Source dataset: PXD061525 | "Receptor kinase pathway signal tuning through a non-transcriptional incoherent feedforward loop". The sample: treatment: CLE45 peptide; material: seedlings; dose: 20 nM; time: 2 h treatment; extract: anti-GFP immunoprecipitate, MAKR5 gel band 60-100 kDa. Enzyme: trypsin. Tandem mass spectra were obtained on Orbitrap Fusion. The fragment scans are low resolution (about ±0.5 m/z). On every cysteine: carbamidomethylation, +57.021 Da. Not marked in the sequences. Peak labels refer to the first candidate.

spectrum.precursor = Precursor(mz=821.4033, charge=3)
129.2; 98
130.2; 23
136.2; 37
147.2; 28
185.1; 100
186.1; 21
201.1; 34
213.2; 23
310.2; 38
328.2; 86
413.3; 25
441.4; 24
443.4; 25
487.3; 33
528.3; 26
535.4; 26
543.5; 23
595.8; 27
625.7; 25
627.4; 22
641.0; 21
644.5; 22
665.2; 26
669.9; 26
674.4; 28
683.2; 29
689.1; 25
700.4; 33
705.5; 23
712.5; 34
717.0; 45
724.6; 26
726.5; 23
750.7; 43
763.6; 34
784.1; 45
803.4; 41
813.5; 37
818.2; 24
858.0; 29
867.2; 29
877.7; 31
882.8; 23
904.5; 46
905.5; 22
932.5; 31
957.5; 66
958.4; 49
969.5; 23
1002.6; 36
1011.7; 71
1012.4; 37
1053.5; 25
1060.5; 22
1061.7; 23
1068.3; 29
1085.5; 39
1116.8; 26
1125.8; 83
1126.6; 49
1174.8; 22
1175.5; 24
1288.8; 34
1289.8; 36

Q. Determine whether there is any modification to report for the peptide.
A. Modifications to report: none.

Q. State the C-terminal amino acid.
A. Lysine [K].

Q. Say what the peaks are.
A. y1-H2O 129.2 | Y immonium 136.2 | y1 147.2 | a2 185.1 | b2 213.2 | y2 310.2 | b3 328.2 | a4 413.3 | b4 or y3 441.4 | y4 528.3 | y9++ 543.5 | y6 700.4 | y12++ 717.0 | y19+++ 750.7 | y20+++ 784.1 | y14++ 803.4 | b14++ 818.2 | y15-H2O++ 858.0 | y15++ 867.2 | b16++ 932.5 | y8 957.5 | y8 isotope 958.4 | y17++ or b18++ 1011.7 | y18++ or b19-H2O++ 1068.3 | y9 1085.5 | y19-H2O++ 1116.8 | y19++ 1125.8 | y20++ 1175.5

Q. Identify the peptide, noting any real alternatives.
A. IVDICEKGDSFIKEQTASMYK
Match confidence: 99%

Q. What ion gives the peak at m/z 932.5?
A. The peak at m/z 932.5 is assigned to b16++, which represents the first 16 residues (IVDICEKGDSFIKEQT), charge 2+.

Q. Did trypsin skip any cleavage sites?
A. n = 2; after K7 and K13.

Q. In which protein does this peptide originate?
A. ERBB-3 BINDING PROTEIN 1 (EBP1, Q96327), residues 47 to 67.